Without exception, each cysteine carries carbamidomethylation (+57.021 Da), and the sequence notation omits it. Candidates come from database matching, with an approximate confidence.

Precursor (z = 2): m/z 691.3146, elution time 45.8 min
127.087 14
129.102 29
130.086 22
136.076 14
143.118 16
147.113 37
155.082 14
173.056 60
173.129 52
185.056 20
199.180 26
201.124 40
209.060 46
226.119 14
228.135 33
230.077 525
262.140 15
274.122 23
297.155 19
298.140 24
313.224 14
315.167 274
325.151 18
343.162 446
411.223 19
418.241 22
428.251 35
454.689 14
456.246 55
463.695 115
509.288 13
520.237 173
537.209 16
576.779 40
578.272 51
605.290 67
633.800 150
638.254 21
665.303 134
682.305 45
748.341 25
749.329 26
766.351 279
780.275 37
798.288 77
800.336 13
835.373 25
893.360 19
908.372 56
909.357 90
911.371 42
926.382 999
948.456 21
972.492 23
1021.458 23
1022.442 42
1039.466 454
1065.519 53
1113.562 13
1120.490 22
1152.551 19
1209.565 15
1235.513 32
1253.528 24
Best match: DGGLICTSCRDK (99%)
PTMs: only the fixed ones; Chemical formula: C53H92N18O21S2; Theoretical neutral mass: 1380.6126 Da; Precursor error: +1.5 ppm; Cleavages seen: 11 of 11; Protein: Coronin-1A (CORO1A, P31146); Protein positions: 187-198; Organism: Homo sapiens; Order not shown by the fragments: none
Peak annotations:
- y7, 926.382
- b3, 230.077
- y8, 1039.466
- b4, 343.162
- y6, 766.351
- a4, 315.167
- y8^2, 520.237
- y11^2, 633.800
- y5, 665.303
- y7^2, 463.695
- y7-NH3, 909.357
- y10^2, 605.290
- b2, 173.056
- y7-H2O, 908.372
- b5, 456.246
- y4, 578.272
- prec-H2O^2, 682.305
- y8-NH3, 1022.442
- y9^2, 576.779
- y1, 147.113
- a5, 428.251
- internal GGL, 228.135
- b11, 1235.513
- y1-H2O, 129.102
- y6-NH3, 749.329
- y6-H2O, 748.341
- y8-H2O, 1021.458
- internal IC, 274.122
- y1-NH3, 130.086
- y3, 418.241
- b10, 1120.490
- y9, 1152.551
- b4-H2O, 325.151
- y10, 1209.565
- y2, 262.140
- y7-H2O^2, 454.689

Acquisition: The sample under study is from Homo sapiens. Conditions of this sample: material: stimulated saliva; extract: LysC and trypsin digest; method: nano-LC C18 reversed phase, Q Exactive HF, top12 DDA HCD. Proteolysis: trypsin. Method used for fragmentation: HCD.